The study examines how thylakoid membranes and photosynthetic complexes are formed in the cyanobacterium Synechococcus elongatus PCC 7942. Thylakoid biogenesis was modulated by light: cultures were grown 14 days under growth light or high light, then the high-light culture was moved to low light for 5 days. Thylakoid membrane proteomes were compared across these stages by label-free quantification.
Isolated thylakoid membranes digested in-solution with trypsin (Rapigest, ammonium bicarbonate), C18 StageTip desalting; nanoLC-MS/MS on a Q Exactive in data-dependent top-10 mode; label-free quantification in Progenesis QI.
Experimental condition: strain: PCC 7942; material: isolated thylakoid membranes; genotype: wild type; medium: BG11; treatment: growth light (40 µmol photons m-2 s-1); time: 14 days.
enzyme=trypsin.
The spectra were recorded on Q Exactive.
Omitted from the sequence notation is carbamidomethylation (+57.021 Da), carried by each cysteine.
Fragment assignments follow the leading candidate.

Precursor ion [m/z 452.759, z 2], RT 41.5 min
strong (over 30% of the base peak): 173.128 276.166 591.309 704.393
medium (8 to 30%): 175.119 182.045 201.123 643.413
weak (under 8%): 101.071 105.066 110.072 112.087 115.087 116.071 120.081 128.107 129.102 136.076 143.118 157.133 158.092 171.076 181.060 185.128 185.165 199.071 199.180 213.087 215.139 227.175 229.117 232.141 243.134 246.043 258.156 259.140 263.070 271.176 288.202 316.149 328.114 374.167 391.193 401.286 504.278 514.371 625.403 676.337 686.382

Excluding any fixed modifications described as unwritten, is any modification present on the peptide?
No reportable modification.

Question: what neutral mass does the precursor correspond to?
Neutral mass: 903.503 Da; formula: (m/z − 1.00728) × 2.

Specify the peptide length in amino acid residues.
Residues: 8.

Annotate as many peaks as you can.
175.119 [y1], 276.166 [y2], 391.193 [y3], 504.278 [y4], 591.309 [y5], 704.393 [y6], 201.123 [b2], 158.092 [y1-NH3], 258.156 [y2-H2O], 259.140 [y2-NH3], 374.167 [y3-NH3], 686.382 [y6-H2O], 173.128 [a2], 199.180 [internal II-CO], 227.175 [internal II], 229.117 [internal LD], 316.149 [internal SLD], 112.087 [R-NH3 immonium]

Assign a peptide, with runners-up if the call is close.
1) SIISLDTR (99%)